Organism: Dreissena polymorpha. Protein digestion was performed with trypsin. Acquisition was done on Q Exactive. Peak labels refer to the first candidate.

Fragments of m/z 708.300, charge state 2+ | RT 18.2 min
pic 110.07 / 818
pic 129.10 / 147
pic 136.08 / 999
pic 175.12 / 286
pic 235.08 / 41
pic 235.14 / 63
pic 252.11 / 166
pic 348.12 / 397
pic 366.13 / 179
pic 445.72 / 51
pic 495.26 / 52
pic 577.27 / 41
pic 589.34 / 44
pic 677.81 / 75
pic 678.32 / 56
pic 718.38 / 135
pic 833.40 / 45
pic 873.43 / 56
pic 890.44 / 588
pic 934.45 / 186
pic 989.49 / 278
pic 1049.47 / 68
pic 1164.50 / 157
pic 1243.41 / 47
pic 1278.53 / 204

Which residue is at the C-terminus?
Arginine [R].

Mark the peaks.
175.12 is y1 +R, 577.27 is y4 +EC(+57.02)L, 678.32 is y5 +T, 934.45 is y8 +GQA, 1049.47 is y9 +D, 1164.50 is y10 +D, 1278.53 is y11 +N, 252.11 is b2 +HN, 235.08 is b2-NH3, 110.07 is H immonium

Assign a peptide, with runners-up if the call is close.
HNDDGQATEC(+57.02)LR [near certain, 99%]

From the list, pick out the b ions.
b2.

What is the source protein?
Golgi apparatus protein 1 (DPMN_176570, A0A9D4EBJ9), residues 866 to 877; the same sequence is also encoded elsewhere (other genes: 1).

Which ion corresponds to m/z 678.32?
The signal at m/z 678.32 corresponds to y5, namely the last 5 residues (TECLR), charge 1+.